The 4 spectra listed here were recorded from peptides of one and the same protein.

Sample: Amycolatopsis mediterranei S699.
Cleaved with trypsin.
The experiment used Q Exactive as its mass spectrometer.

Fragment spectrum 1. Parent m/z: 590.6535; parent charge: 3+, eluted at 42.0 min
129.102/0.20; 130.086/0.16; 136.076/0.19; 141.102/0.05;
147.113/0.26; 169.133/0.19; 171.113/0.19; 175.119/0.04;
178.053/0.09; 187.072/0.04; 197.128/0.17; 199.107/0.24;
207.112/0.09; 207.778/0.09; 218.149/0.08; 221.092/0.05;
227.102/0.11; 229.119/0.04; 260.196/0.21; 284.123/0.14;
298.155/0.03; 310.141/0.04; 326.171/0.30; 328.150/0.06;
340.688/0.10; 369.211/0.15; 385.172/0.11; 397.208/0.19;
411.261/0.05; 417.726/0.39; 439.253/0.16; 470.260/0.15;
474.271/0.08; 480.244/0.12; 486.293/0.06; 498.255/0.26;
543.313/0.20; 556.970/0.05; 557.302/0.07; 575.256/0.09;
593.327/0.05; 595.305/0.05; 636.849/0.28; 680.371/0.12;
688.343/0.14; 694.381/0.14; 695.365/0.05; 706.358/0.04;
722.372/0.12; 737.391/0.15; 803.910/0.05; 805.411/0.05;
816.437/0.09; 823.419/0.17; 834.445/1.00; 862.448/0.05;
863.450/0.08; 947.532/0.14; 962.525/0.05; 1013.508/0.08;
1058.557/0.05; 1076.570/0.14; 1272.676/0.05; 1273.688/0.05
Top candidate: TPEGLPVELPGHGPELK, firm
Peaks accounted for:
- y1-18, 129.102
- y1-17, 130.086
- y1, 147.113
- int(PV-28), 169.133
- a2, 171.113
- int(EG), 187.072
- int(PV), 197.128
- b2, 199.107
- int(PE), 227.102
- int(VE), 229.119
- y2, 260.196
- int(PEG), 284.123
- b3-18, 310.141
- int(PVE), 326.171
- b3, 328.150
- y6^2, 340.688
- b4, 385.172
- int(PEGL), 397.208
- y8^2, 417.726
- int(LPVE), 439.253
- a5, 470.260
- y9^2, 474.271
- b5-18, 480.244
- y4, 486.293
- b5, 498.255
- y5, 543.313
- y16^3, 556.970
- y16^3 iso1, 557.302
- int(PGHGPE), 575.256
- int(PEGLPV), 593.327
- b6, 595.305
- y12^2, 636.849
- y6, 680.371
- b7, 694.381
- y7, 737.391
- b8-18, 805.411
- y8-18, 816.437
- b8, 823.419
- y8, 834.445
- y9, 947.532
- y10-18, 1058.557
- y10, 1076.570

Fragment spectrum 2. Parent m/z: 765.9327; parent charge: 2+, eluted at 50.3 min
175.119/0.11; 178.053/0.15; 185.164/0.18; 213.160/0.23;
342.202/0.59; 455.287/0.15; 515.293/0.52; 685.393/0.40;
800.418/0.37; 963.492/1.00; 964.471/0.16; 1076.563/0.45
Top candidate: LVELLYDAVPAATR, firm
Peaks accounted for:
- y1, 175.119
- a2, 185.164
- b2, 213.160
- b3, 342.202
- b4, 455.287
- y5, 515.293
- y7, 685.393
- y8, 800.418
- y9, 963.492
- y10, 1076.563

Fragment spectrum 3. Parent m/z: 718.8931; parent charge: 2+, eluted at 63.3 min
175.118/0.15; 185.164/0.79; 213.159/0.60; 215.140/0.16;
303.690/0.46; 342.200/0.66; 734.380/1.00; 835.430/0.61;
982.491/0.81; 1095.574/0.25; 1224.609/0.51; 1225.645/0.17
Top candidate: IVELFTPVFTDR, firm
Peaks accounted for:
- y1, 175.118
- a2, 185.164
- b2, 213.159
- b3, 342.200
- y6, 734.380
- y7, 835.430
- y8, 982.491
- y9, 1095.574
- y10, 1224.609

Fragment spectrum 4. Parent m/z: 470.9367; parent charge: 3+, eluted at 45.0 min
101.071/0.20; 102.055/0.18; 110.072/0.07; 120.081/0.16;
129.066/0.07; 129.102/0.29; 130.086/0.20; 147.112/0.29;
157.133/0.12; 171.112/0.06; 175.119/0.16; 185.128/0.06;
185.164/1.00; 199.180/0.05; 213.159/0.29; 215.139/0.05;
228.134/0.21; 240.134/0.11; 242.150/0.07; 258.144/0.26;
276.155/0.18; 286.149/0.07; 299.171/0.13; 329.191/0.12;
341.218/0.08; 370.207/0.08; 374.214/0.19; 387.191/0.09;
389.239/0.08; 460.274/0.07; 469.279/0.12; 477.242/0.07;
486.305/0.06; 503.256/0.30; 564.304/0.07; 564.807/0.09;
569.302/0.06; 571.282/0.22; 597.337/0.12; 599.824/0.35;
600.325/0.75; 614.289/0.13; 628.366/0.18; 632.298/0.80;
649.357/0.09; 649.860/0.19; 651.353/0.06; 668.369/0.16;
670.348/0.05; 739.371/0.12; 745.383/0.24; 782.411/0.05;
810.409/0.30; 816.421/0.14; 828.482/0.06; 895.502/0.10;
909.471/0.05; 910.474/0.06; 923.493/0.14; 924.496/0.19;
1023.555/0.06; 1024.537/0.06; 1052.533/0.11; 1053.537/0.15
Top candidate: LVALDRDPAALEK, firm
Peaks accounted for:
- immonium E, 102.055
- y1-18, 129.102
- y1-17, 130.086
- y1, 147.112
- a2, 185.164
- b2, 213.159
- int(PAA), 240.134
- y2-18, 258.144
- y2, 276.155
- y3, 389.239
- y4, 460.274
- y10^2, 564.304
- y10^2 iso1, 564.807
- y11^2, 599.824
- y6, 628.366
- y12^2, 649.357

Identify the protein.
Ribosomal RNA small subunit methyltransferase H (rsmH, A0A9R0UBN4).

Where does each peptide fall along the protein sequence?
IVELFTPVFTDR (14-25), LVALDRDPAALEK (52-64), LVELLYDAVPAATR (186-199), TPEGLPVELPGHGPELK (266-282).

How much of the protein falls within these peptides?
Coverage by residue: 56 of 317 (18%).